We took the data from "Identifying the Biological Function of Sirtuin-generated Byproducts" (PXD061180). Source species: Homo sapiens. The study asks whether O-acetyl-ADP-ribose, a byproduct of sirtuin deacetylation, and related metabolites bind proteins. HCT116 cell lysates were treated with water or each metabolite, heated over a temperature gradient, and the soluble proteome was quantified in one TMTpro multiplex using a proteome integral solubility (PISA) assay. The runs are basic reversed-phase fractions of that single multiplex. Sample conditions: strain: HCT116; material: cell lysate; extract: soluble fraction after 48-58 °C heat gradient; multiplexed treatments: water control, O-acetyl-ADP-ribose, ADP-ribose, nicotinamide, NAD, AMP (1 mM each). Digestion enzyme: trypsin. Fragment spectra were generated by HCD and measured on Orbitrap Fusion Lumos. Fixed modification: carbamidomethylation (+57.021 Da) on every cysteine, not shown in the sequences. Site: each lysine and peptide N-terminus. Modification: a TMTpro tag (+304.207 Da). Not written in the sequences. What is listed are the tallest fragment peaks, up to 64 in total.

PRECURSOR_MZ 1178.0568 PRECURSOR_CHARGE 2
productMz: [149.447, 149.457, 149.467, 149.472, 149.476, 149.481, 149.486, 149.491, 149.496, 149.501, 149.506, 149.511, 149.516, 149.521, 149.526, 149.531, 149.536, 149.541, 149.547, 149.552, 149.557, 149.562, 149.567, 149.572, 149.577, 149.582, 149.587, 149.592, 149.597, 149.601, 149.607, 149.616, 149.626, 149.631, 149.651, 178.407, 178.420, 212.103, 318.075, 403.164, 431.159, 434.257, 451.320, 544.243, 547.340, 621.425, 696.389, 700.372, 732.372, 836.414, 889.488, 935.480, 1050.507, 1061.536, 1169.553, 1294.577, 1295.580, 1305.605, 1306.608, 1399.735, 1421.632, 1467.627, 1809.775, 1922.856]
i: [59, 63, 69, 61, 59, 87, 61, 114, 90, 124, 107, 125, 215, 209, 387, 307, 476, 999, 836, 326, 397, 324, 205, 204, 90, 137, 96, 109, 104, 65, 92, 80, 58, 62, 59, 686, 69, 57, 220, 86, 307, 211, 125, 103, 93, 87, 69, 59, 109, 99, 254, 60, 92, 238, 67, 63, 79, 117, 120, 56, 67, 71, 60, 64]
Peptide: ELCEVDEDGDSWLQVTR [90%]
Mods: only the fixed ones; Molecular formula: C93[13C]7H156N24[15N]2O37S; Intensity explained: 14%; Bond coverage: 7 of 16; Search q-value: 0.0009; Protein match: Nucleoporin NUP188 (NUP188, Q5SRE5); Organism: Homo sapiens; Neutral mass: 2354.099 Da; Order not fixed by the main ion series: C3-E4, E7-D8, G9-D10, S11-R17
What each peak is: y7 889.488; y9 1061.536; b1 434.257; y11 iso1 1306.608; y11 1305.605; b4 836.414; b2 547.340; b6 1050.507; b8 iso1 1295.580; p-NH3 2+ 1169.553; b8 1294.577; b5 935.480